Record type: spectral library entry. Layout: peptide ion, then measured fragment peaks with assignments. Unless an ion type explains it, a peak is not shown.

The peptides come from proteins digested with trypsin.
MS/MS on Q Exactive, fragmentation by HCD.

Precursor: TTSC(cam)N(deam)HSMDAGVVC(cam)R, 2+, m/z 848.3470
(133.043;8) "imm. C(cam)"
(157.097;6) "internal GV"
(158.092;6) "y1-NH3"
(175.107;11) "a2"
(175.119;36) "y1"
(185.092;15) "b2-H2O"
(203.102;17) "b2"
(225.098;15) "internal HS"
(253.093;9) "internal N(deam)H"
(272.124;13) "b3-H2O"
(318.122;19) "y2-NH3"
(335.149;23) "y2"
(363.096;15) "internal SC(cam)N(deam)"
(417.191;9) "y3-NH3"
(434.217;30) "y3"
(500.154;8) "internal SC(cam)N(deam)H"
(533.289;7) "y4"
(557.250;16) "y10-H2O²⁺"
(565.190;8) "b5"
(566.256;34) "y10²⁺"
(590.307;27) "y5"
(623.766;6) "y11²⁺"
(661.344;95) "y6"
(674.255;22) "a6"
(684.238;7) "b6-H2O"
(702.248;23) "b6"
(703.783;20) "y12²⁺"
(738.294;15) "y13-H2O²⁺"
(747.299;46) "y13²⁺"
(771.269;8) "b7-H2O"
(789.286;17) "b7"
(797.822;14) "y14²⁺"
(839.341;35) "p-H2O²⁺"
(907.411;49) "y8"
(976.431;7) "y9-H2O"
(994.443;100) "y9"
(1017.336;5) "b9-H2O"
(1035.347;22) "b9"
(1106.385;6) "b10"
(1131.501;41) "y10"
(1163.406;8) "b11"
(1246.528;22) "y11"
(1262.479;11) "b12"
(1361.548;5) "b13"
(1406.561;8) "y12"
(1493.592;10) "y13"
Assignment confidence: firm, 99%